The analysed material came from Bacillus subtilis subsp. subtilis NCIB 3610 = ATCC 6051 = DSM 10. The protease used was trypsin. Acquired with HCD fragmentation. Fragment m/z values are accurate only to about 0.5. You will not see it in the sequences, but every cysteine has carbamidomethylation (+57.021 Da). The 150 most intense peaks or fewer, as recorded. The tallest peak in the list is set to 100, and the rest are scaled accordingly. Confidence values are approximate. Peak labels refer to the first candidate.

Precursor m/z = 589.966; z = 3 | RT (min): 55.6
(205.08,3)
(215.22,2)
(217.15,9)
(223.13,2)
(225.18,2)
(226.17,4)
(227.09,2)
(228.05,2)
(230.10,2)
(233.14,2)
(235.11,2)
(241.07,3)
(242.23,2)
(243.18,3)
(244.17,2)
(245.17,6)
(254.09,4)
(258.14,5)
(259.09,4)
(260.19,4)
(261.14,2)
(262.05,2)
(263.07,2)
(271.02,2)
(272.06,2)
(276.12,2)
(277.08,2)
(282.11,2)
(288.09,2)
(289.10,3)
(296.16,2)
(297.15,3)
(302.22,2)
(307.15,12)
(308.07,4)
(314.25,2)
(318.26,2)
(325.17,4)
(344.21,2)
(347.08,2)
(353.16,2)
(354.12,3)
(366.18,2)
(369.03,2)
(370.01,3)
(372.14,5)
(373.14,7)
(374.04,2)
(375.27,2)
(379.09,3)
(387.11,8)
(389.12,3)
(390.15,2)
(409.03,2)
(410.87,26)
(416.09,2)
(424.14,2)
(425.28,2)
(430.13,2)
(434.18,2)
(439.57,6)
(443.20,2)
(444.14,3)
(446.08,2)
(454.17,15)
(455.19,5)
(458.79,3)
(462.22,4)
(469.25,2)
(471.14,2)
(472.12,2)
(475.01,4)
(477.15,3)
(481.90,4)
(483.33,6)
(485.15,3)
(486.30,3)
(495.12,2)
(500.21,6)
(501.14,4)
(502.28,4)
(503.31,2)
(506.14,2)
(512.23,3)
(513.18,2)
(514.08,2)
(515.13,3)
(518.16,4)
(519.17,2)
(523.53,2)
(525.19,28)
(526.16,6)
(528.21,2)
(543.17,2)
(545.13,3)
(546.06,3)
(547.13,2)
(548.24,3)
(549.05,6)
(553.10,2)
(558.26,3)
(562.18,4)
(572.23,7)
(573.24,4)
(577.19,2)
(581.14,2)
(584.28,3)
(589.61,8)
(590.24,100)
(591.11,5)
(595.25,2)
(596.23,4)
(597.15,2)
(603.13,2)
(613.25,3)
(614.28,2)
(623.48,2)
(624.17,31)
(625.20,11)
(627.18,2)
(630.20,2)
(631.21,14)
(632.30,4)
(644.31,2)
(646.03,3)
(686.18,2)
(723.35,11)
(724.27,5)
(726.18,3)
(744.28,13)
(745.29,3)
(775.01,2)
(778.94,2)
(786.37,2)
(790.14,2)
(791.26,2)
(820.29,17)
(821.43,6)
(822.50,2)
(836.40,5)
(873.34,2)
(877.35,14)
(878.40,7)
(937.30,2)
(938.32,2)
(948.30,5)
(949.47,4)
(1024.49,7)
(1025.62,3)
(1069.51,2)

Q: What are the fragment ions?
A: y5 = 624.17, y4 = 525.19, y7++ = 410.87, y7 = 820.29, y3 = 454.17, y8 = 877.35, b5 = 631.21, b6 = 744.28, y2 = 307.15, y5 iso1 = 625.20, y6 = 723.35, y8 iso1 = 878.40, y9 = 1024.49, b3 = 373.14, b2 = 245.17, y4 iso1 = 526.16, y7 iso1 = 821.43, b8 = 948.30, y6 iso1 = 724.27, y3 iso1 = 455.19, b4 = 502.28, b5 iso1 = 632.30, b8 iso1 = 949.47, y2-H2O = 289.10, b4-NH3 = 485.15, b6 iso1 = 745.29, y9 iso1 = 1025.62

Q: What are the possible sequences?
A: LMQEEIFGPVVAFCK (very high)

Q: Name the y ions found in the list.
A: y2, y3, y4, y5, y6, y7, y8 and y9.